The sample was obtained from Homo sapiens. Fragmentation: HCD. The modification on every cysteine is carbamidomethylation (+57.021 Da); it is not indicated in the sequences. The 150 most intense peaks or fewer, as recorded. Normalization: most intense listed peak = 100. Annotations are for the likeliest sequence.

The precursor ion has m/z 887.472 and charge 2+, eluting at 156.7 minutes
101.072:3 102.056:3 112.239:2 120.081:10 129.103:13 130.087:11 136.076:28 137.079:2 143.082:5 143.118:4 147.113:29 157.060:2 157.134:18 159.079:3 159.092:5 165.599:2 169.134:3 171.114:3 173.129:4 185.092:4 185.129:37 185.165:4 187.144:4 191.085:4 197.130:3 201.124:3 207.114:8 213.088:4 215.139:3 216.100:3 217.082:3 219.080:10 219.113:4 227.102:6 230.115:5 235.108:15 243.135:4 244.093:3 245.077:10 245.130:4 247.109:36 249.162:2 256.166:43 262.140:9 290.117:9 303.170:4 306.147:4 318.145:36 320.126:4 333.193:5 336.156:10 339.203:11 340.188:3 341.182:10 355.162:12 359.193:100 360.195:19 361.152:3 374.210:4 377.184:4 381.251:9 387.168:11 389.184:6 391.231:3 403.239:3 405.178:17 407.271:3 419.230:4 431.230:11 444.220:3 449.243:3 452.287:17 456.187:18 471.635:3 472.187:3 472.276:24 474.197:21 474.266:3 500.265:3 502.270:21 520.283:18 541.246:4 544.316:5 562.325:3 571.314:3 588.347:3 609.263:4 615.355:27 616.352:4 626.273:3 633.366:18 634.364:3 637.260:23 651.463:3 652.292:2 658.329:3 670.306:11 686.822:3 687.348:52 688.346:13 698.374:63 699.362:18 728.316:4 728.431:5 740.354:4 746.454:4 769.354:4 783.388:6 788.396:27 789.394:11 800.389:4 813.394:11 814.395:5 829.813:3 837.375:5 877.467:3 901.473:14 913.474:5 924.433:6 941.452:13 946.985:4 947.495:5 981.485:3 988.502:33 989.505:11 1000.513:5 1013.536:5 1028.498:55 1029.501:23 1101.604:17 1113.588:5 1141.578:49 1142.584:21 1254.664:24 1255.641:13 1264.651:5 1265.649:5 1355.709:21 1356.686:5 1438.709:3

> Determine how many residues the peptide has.
16 residues long.

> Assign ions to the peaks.
y1 at 147.113, y2 at 262.140, y3 at 359.193, y4 at 472.276, y6 at 698.374, y7 at 813.394, y8 at 941.452, y9 at 1028.498, y10 at 1141.578, y11 at 1254.664, y12 at 1355.709, b2 at 185.129, b3 at 256.166, b4 at 419.230, b5 at 520.283, b6 at 633.366, b7 at 746.454, y1-18 at 129.103, y1-17 at 130.087, y3-18 at 341.182, y8-17 at 924.433, b5-18 at 502.270, b6-18 at 615.355, b7-18 at 728.431, a2 at 157.134, internal LS-28 at 173.129, internal DP-28 at 185.092, internal TI-28 at 187.144, internal TI-18 at 197.130, internal LS at 201.124, internal AY-28 at 207.114, internal DP at 213.088, internal TI at 215.139, internal SQ at 216.100, internal PE at 227.102, internal AY at 235.108, internal EL at 243.135, internal QD at 244.093, internal AYT-18 at 318.145, internal AYT at 336.156, internal PEL at 340.188, internal IAYT at 449.243, Q immonium at 101.072, E immonium at 102.056, Y immonium at 136.076, Y immonium iso1 at 137.079, y3 iso1 at 360.195, b6 iso1 at 634.364, y7 iso1 at 814.395, y9 iso1 at 1029.501, y10 iso1 at 1142.584

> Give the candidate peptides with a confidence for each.
#1 AIAYTILSQDPELPDK | high

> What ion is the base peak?
m/z 359.193, ion y3, the last 3 residues (PDK), charge 1+.

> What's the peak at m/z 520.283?
mz=520.283; ion=b5; description=the first 5 residues (AIAYT), charge 1+